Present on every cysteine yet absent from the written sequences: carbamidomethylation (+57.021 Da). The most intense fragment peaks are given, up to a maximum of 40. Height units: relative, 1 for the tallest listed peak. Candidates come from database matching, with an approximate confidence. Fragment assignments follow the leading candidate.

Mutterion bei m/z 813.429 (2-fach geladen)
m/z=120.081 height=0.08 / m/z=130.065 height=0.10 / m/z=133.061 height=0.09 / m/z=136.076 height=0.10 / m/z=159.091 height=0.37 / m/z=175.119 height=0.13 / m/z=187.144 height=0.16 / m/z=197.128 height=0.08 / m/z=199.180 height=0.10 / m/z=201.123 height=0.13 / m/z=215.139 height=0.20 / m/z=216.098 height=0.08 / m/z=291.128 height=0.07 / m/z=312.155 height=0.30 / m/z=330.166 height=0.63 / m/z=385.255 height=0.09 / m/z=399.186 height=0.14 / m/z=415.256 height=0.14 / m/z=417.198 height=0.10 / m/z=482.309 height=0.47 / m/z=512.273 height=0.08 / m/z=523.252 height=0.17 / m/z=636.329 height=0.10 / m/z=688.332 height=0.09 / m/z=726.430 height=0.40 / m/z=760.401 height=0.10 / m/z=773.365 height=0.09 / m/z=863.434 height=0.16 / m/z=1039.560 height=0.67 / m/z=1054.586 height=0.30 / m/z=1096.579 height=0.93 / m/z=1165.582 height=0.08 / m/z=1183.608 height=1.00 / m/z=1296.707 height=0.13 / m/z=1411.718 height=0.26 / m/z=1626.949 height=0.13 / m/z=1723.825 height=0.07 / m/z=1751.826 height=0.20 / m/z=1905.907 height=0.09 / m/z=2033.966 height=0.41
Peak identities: 175.119 [y1]; 385.255 [y3]; 482.309 [y4]; 726.430 [y6]; 1039.560 [y9]; 1096.579 [y10]; 1183.608 [y11]; 1411.718 [y13]; 215.139 [b2]; 330.166 [b3]; 197.128 [b2-18]; 312.155 [b3-18]; 512.273 [b5-18]; 187.144 [a2]; 201.123 [int LS]; 417.198 [int TDLS]; 120.081 [imm(F)]
Shortlist:
1. ITDLSGPESPFPPLR | 0.99
Formula: C74H116N18O23 | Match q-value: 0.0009 | Order not shown by the fragments: I1-T2, P7-S9, P10-F11, P13-L14

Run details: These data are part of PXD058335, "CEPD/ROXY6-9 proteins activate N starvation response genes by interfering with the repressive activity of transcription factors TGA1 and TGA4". Species of origin: Arabidopsis thaliana. Conditions of this sample: strain: Col-0; material: root; treatment: biotin 150 µM, 1 h; extract: streptavidin pull-down of biotinylated proteins. The digest was prepared with trypsin. Data acquired on Q Exactive HF. Fragment m/z values are singly charged equivalents where a charge could be assigned, and as recorded otherwise.